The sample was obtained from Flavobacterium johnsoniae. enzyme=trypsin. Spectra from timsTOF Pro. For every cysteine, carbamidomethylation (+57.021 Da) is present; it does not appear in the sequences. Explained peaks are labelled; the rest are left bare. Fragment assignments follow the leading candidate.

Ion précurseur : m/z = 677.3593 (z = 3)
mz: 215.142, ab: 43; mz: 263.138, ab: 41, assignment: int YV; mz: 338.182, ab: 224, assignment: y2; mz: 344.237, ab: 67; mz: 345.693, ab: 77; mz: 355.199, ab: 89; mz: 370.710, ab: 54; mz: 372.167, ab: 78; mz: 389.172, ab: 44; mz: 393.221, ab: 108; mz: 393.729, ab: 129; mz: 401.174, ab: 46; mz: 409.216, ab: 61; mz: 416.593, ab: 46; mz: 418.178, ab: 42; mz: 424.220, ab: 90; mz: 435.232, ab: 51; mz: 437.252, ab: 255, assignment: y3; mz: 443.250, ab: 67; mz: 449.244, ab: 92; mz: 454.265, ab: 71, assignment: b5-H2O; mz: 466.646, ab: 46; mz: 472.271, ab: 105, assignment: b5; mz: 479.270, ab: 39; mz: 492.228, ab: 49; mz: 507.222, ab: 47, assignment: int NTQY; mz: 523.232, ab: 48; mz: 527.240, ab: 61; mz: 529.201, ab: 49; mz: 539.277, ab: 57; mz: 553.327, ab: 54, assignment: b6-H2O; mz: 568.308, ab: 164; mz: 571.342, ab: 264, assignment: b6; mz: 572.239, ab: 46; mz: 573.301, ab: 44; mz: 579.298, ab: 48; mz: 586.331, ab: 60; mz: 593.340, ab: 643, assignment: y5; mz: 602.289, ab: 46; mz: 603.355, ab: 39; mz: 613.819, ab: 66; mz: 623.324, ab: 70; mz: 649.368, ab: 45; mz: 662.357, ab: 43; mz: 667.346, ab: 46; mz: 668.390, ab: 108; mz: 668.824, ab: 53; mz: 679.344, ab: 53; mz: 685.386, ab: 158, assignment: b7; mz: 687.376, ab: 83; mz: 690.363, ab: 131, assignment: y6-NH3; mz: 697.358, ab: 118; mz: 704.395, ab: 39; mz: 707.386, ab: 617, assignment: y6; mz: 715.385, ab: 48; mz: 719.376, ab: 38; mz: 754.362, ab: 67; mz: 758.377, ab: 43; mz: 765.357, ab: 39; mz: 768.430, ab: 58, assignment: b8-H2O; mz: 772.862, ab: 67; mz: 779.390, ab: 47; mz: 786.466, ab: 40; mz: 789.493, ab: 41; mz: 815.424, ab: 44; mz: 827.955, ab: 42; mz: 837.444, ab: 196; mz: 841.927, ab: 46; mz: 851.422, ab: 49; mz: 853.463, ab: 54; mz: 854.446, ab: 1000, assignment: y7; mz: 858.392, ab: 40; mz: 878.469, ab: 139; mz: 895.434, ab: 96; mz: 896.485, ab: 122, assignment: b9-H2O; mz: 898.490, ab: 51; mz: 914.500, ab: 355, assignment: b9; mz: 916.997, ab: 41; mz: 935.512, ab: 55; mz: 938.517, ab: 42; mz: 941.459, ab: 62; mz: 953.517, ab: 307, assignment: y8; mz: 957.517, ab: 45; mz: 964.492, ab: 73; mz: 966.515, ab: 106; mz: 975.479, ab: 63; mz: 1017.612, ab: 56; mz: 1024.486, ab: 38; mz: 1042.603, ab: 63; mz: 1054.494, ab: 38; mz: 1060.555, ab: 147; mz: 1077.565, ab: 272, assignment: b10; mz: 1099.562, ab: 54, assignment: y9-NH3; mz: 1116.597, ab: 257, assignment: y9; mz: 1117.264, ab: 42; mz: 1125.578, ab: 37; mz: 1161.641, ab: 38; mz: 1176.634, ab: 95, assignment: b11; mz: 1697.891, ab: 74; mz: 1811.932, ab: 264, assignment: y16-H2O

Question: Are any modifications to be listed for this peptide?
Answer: Modifications to report: none.

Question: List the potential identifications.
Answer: VTLGTVNTQYVFNGVVYR, secure, 99%